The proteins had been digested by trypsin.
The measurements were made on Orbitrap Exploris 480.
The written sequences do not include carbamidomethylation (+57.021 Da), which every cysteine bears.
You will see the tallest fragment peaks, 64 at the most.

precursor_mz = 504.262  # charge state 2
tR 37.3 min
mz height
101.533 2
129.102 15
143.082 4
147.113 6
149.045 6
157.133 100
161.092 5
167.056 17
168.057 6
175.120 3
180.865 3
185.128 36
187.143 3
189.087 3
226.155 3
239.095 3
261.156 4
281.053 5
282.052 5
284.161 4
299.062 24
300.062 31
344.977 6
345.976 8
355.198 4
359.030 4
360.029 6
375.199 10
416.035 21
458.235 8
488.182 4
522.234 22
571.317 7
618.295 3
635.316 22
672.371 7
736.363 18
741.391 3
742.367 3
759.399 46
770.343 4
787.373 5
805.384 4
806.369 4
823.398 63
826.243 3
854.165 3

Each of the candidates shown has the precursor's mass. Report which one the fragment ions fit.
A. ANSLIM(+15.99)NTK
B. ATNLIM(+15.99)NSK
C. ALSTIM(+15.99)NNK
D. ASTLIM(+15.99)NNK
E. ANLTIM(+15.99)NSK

It is C, ALSTIM(+15.99)NNK. Matched ions (b and y): 1 for A, 1 for B, 8 for C, 5 for D and 1 for E.

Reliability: 99%
Peak labels: 129.102 y1-H2O, 147.113 y1, 157.133 a2, 161.092 int ST-CO, 185.128 b2, 189.087 int ST, 261.156 y2, 355.198 b4-H2O, 375.199 y3, 458.235 y4-CH4SO, 522.234 y4, 571.317 y5-CH4SO, 618.295 y5-NH3, 635.316 y5, 672.371 y6-CH4SO, 736.363 y6, 759.399 y7-CH4SO, 805.384 y7-H2O, 806.369 y7-NH3, 823.398 y7